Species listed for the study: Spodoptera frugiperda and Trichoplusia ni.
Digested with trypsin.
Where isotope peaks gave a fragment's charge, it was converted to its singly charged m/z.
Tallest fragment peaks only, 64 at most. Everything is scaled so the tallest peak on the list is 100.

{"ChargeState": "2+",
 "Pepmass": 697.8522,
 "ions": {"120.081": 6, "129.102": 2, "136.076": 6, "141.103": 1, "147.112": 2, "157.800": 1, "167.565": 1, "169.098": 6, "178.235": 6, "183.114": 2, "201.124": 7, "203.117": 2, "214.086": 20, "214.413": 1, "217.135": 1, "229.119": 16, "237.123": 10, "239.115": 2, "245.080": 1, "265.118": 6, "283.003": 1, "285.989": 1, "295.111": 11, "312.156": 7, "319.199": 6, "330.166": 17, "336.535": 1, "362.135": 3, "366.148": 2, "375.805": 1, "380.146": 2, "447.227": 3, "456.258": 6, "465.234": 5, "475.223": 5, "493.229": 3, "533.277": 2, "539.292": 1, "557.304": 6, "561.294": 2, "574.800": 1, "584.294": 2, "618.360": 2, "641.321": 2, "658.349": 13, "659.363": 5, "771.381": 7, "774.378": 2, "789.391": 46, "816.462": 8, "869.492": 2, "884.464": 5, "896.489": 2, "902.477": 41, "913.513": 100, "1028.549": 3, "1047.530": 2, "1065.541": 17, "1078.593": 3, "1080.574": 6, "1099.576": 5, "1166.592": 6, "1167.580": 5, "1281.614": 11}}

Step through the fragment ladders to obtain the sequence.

With a charge of 2+, the precursor at m/z 697.8522 amounts to 1393.690 Da as a neutral molecule.

Here is the y series, read from the C-terminus and starting from water plus a proton (19.018):
y1 147.112: +128.094 = K
y3 319.199: +172.087 = a mass that would fit A + T
y4 456.258: +137.059 = H
y5 557.304: +101.046 = T
y6 658.349: +101.045 = T
y7 789.391: +131.042 = M
y8 902.477: +113.086 = L/I
y9 1065.541: +163.064 = Y
y10 1166.592: +101.051 = T
y11 1281.614: +115.022 = D
Mass difference, last y ion to MH+: 113.08 = L/I

b-ion series, N-terminus onward, starting at 1.007 (a proton):
b2 229.119: +228.112 = a mass that would fit D + L/I, or E + V, or M + P
b3 330.166: +101.047 = T
b4 493.229: +163.063 = Y

Reading, N- to C-terminus: LDTYLMTTH(172.087 Da)K (unresolved stretches are given as masses). I and L are not distinguished.

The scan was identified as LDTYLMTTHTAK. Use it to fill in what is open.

TA weighs 172.085, for the gap of 172.087.
Peptide mass: 1393.691 Da (calculated).

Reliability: confident, 99%
Fragment assignments: y7+ at 789.391; y8+ at 902.477; b3+ at 330.166; y9+ at 1065.541; b2+ at 229.119; y6+ at 658.349; y11+ at 1281.614; internal TY-CO at 237.123; y7-H2O+ at 771.381; b3-H2O+ at 312.156; a2+ at 201.124; Imm-Y at 136.076; internal TY at 265.118; y10+ at 1166.592; y5+ at 557.304; y4+ at 456.258; y3+ at 319.199; b4-H2O+ at 475.223; y8-H2O+ at 884.464; a4+ at 465.234; internal DTY-H2O at 362.135; internal LMTT at 447.227; b4+ at 493.229; internal DTY at 380.146; y1-H2O+ at 129.102; internal TH at 239.115; y9++ at 533.277; y9-H2O+ at 1047.530; y1+ at 147.112; y10-H2O++ at 574.800; y5-H2O+ at 539.292